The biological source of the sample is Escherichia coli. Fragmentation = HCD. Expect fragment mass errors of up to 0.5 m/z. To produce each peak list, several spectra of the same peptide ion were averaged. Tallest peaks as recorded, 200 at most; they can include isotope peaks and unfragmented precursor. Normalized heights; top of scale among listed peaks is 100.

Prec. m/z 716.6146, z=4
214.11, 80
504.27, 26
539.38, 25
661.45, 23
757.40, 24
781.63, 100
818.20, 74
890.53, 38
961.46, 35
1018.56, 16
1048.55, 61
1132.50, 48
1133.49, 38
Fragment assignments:
y4: 539.38
y7 +LTH: 890.53
y8 +A: 961.46
y14++: 781.63
b3 +AAA: 214.11
b13: 1132.50
b13 13C: 1133.49
Likeliest peptide: AAAIGIAM(+15.99)GSGTDVALETADAALTHNHLR
P(correct): 60%